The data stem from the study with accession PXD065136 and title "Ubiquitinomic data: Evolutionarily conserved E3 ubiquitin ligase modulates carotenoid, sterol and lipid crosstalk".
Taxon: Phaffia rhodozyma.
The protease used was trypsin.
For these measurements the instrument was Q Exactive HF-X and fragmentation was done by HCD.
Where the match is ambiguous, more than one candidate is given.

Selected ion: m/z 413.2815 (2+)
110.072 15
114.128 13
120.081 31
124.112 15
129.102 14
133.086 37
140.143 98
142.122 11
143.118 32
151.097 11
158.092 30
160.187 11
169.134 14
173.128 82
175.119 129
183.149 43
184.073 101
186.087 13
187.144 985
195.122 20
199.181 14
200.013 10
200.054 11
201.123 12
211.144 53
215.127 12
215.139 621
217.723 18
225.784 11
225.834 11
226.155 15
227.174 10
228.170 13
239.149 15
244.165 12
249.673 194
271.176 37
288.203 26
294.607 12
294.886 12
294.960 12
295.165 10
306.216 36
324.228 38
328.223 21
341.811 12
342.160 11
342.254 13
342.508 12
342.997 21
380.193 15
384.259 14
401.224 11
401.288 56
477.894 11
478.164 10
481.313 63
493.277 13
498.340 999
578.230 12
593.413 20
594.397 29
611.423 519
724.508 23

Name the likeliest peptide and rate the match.
TLLPLLR
Est. probability: 99%

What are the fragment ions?
  498.340 y4
  187.144 a2
  215.139 b2
  611.423 y5
  249.673 y4 2+
  175.119 y1
  481.313 y4-NH3
  401.288 y3
  211.144 int(LP)
  183.149 int(LP-CO)
  324.228 int(LLP)
  271.176 y2-NH3
  306.216 y5 2+
  158.092 y1-NH3
  594.397 y5-NH3
  288.203 y2
  724.508 y6
  328.223 b3
  199.181 int(LL-CO)
  384.259 y3-NH3
  227.174 int(LL)

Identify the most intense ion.
The peak at m/z 498.340 is assigned to y4, which represents the last 4 residues (PLLR), charge 1+.

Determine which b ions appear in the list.
b2 and b3.

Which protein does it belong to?
ubiquitinyl hydrolase 1 (A0A0F7SSG6), residues 97 to 103.

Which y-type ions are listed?
y1, y2, y3, y4, y5 and y6.